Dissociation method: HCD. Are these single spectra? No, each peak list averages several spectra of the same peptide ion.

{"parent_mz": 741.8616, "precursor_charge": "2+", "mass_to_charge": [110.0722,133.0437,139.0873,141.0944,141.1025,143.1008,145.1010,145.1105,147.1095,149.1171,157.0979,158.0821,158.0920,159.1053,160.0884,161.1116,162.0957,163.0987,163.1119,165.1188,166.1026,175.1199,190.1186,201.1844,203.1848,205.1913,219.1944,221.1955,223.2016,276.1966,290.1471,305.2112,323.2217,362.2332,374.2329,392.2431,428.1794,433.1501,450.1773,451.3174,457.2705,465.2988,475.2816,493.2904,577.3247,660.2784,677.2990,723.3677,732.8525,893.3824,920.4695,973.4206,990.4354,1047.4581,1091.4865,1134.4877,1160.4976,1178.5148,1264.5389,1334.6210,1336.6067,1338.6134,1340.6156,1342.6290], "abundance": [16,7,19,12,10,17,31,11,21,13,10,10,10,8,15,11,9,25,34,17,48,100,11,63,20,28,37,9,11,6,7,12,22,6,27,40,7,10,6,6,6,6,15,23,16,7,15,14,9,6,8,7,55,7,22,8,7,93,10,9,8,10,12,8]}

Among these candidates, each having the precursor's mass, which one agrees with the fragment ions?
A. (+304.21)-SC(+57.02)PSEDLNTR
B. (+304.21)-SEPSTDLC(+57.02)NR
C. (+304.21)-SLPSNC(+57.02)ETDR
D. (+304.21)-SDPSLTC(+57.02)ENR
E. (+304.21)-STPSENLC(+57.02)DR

Result: E, (+304.21)-STPSENLC(+57.02)DR. For the b and y ions, the match counts are 3 for A, 4 for B, 4 for C, 3 for D and 10 for E.

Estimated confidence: 99%
Ions assigned:
175.1199  y1
290.1471  y2
450.1773  y3
677.2990  y5
893.3824  y7
990.4354  y8
1091.4865  y9
392.2431  b1
493.2904  b2
920.4695  b6
158.0920  y1-NH3
433.1501  y3-NH3
660.2784  y5-NH3
973.4206  y8-NH3
475.2816  b2-H2O
465.2988  a2
732.8525  prec-H2O++
428.1794  int. PSEN
133.0437  C(cam) immonium
305.2112  tag ion